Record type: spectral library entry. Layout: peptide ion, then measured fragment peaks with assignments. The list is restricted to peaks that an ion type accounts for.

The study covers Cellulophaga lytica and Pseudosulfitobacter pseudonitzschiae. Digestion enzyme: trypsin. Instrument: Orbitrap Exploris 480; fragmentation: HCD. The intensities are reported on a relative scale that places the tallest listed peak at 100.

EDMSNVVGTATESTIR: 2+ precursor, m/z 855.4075
104.053=3% (imm M)
175.119=4% (y1)
202.082=3% (int(SN))
214.118=2% (int(NV))
227.067=2% (b2-18)
245.077=11% (b2)
301.151=4% (int(SNV))
333.123=4% (int(MSN))
358.107=7% (b3-18)
376.118=5% (b3)
432.192=4% (int(MSNV))
445.140=5% (b4-18)
463.150=3% (b4)
476.284=7% (y4)
559.181=8% (b5-18)
560.169=6% (b5-17)
577.192=5% (b5)
605.326=3% (y5)
648.266=4% (a6)
658.250=16% (b6-18)
659.238=9% (b6-17)
676.261=15% (b6)
706.374=10% (y6)
758.303=3% (b7-17)
775.323=3% (b7)
777.412=15% (y7)
878.459=14% (y8)
917.472=6% (y9-18)
935.481=100% (y9)
1016.540=6% (y10-18)
1034.549=93% (y10)
1133.618=16% (y11)
1247.661=11% (y12)
1334.693=8% (y13)
How sure: secure, 99%

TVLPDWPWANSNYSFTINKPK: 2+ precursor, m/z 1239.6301
129.102=20% (y1-18)
159.092=22% (imm W)
173.128=30% (a2)
201.123=71% (b2)
244.166=38% (y2)
314.208=25% (b3)
326.172=17% (int(LPD))
355.178=12% (int(PWA))
372.261=15% (y3)
399.165=66% (int(PDW))
486.304=27% (y4)
496.220=11% (int(PDWP))
512.254=11% (int(LPDW))
684.368=21% (a6)
694.349=17% (b6-18)
700.429=21% (y6)
712.370=22% (b6)
753.339=19% (int(PDWPWA))
883.950=48% (y15^2)
884.448=100% (y15^2 isotope)
934.528=20% (y8)
976.978=11% (y16^2)
977.489=92% (b8-18)
1083.033=25% (y18^2)
1097.596=10% (y9)
1139.580=13% (y19^2)
1231.120=10% (parent-17^2)
1412.717=27% (y12)
1483.761=20% (y13)
How sure: secure, 99%